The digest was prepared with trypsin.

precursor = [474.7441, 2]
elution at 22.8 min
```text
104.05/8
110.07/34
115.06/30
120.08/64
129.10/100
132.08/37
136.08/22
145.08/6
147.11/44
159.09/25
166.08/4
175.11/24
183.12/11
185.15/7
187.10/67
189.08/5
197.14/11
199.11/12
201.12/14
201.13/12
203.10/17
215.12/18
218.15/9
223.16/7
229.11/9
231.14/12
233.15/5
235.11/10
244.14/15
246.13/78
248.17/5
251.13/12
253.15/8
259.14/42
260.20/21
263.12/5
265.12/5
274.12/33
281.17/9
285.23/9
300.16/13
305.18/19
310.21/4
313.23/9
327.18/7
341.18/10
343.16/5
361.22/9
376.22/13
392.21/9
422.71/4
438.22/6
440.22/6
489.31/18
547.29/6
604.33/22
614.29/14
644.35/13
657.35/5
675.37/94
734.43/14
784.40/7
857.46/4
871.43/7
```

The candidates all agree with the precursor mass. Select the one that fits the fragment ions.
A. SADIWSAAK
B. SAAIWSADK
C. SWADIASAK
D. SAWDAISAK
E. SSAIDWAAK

The peptide is SWADIASAK (C). Looking at matched b and y ions, we get 3 for A, 1 for B, 8 for C, 5 for D and 2 for E.

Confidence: near certain, 99%
Labelled peaks: 147.11 y1, 201.13 y2-NH3, 218.15 y2, 246.13 a2, 274.12 b2, 300.16 int. ADI, 305.18 y3, 376.22 y4, 422.71 y8-NH3++, 489.31 y5, 604.33 y6, 657.35 y7-H2O, 675.37 y7